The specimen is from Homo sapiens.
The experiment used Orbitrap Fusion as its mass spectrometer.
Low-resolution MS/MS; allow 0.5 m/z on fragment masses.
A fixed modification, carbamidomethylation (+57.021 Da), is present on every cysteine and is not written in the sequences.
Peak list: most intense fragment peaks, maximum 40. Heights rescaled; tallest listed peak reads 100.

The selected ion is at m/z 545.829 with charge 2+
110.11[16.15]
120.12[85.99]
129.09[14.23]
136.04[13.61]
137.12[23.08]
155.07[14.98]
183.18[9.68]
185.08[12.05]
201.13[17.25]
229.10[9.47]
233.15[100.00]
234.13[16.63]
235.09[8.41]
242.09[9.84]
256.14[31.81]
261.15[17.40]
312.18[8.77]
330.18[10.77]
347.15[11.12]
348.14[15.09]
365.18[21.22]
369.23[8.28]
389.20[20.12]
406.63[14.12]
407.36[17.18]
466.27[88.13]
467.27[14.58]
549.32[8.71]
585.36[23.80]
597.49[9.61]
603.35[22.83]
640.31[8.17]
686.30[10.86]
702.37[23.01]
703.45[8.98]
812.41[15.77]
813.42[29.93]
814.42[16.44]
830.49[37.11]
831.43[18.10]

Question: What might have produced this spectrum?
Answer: FIQVHPITK(+8.01)
Match confidence: very strong
Other candidates: none

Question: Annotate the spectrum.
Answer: {"y1+": 155.07, "y2+": 256.14, "y3+": 369.23, "y4+": 466.27, "y5+": 603.35, "y6+": 702.37, "y7+": 830.49, "b2+": 261.15, "b3+": 389.20, "y1-H2O+": 137.12, "y5-H2O+": 585.36, "y7-NH3+": 813.42, "a2+": 233.15, "imm H": 110.11, "y4+ 13C": 467.27, "y6+ 13C": 703.45, "y7-NH3+ 13C": 814.42, "y7+ 13C": 831.43}

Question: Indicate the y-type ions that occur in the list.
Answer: y1, y2, y3, y4, y5, y6 and y7.